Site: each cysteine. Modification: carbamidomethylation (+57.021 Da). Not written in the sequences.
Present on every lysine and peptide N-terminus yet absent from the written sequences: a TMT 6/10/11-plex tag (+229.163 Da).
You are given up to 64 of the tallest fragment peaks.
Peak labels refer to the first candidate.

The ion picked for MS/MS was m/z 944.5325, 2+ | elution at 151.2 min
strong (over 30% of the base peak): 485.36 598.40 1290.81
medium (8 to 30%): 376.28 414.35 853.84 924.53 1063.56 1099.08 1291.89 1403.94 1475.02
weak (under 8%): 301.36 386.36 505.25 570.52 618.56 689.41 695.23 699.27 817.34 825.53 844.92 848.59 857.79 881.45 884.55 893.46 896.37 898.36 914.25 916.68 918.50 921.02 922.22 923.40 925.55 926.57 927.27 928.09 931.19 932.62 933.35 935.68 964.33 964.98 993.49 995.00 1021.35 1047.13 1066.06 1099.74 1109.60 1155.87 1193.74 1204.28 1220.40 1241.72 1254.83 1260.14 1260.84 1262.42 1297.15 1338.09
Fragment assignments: 924.53 [y_8], 1193.74 [y_11 +GPD], 1290.81 [y_12 +P], 1403.94 [y_13 +L], 1475.02 [y_14 +A], 301.36 [b_1 +A], 414.35 [b_2 +L], 485.36 [b_3 +A], 598.40 [b_4 +L], 386.36 [a_2], 570.52 [a_4], 935.68 [precursor-H2O^2], 925.55 [y_8 iso1], 1291.89 [y_12 iso1]
Candidate: ALALPGPDMLFTSAVR [strong]
Modifications: only the fixed ones | Chemical formula: C83[13C]4H143N20[15N]O23S | Theoretical neutral mass: 1887.0491 Da | Neutral mass: 1887.050 Da

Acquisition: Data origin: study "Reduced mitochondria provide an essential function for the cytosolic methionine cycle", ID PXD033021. Species sampled: Paratrimastix pyriformis. Sample details: material: cells; tmt channels: differential centrifugation subcellular fractions (LOPIT). The enzyme used for digestion was trypsin. The measurements used Orbitrap Fusion as the mass spectrometer and CID for fragmentation. Fragment masses are of low resolution, good to about 0.5 m/z.